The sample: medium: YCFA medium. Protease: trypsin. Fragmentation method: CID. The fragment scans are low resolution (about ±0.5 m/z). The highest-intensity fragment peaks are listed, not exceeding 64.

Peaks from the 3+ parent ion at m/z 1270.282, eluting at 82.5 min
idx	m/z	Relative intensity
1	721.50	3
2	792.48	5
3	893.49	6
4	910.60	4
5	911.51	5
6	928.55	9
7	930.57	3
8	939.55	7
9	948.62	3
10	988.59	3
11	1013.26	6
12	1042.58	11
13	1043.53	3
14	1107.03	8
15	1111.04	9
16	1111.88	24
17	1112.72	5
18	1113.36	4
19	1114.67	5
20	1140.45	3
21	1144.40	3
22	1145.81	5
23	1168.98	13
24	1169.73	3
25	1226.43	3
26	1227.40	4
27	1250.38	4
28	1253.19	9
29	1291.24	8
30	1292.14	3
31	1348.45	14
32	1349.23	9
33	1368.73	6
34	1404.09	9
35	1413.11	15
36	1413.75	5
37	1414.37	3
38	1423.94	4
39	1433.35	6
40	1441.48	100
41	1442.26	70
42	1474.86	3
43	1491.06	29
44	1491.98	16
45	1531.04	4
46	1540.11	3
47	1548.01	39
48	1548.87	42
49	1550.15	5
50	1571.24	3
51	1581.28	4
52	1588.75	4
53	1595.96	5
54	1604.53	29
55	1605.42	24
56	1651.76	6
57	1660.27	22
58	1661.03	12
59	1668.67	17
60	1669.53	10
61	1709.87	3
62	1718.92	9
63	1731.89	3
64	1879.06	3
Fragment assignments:
721.50 y6
910.60 b9-H2O
911.51 b9-NH3
928.55 b9
939.55 y16(2+)
1013.26 y17(2+)
1042.58 y9
1043.53 y9 isotope
1111.04 y19(2+)
1114.67 b11
1168.98 y20(2+)
1348.45 y23(2+)
1404.09 y24-H2O(2+) or y24-NH3(2+)
1413.11 y24(2+)
1441.48 y25(2+)
1491.06 y26(2+)
1548.01 y27(2+)
1588.75 b15
1604.53 y28(2+)
1668.67 b16-NH3 or y29(2+)
Plausible peptides:
1. DGTTVQLNVGEDEDDPVFFFSDLLIHLAAEQMDK	fairly high, 90%
Formula: C168H254N40O59S; Theoretical neutral mass: 3807.7826 Da; Intensity explained: 46%; Bond coverage: 12 of 33; Source protein: M18 family aminopeptidase (SAMN02745229_02352, A0A1M5ZKM1); Residues: 149-182; Observed mass: 3807.824 Da; Order taken from the database: D1-Q6, D12-D14, P16-V17, F19-I25, H26-A28, A29-K34